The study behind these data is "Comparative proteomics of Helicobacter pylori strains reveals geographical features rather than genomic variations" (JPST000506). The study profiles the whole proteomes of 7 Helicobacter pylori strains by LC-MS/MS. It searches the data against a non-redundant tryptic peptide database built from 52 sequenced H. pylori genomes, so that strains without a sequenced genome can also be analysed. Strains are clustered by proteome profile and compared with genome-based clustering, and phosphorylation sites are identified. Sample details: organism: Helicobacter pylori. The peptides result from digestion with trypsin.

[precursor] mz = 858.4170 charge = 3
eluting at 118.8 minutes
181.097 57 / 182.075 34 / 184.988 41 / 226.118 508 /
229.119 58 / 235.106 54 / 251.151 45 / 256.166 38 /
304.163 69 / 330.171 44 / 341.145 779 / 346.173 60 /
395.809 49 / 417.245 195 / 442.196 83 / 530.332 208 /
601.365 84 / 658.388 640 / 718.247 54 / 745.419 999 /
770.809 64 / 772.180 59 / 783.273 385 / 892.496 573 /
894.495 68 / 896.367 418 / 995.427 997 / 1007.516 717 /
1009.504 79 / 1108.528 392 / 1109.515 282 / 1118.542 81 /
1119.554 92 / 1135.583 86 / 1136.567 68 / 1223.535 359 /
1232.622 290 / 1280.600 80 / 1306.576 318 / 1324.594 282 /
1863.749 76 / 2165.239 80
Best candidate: C[Carbamidomethyl]EPFEHLVIDTPQDFSGAIIER, 90%
Modified residues: carbamidomethylation on C1 | Elemental formula: C114H173N29O37S | Calculated monoisotopic mass: 2572.2268 Da | Precursor error: +0.9 ppm | Intensity explained: 49% | Species: Helicobacter pylori | Observed mass: 2572.229 Da
What each peak is: 304.163 y2 +ER, 417.245 y3 +I, 530.332 y4 +I, 601.365 y5 +A, 658.388 y6 +G, 745.419 y7 +S, 892.496 y8 +F, 1007.516 y9 +D, 1135.583 y10 +Q, 1232.622 y11 +P, 1118.542 y10-NH3, 341.145 int. PQD, 442.196 int. DTPQ, 1119.554 y10-NH3 13C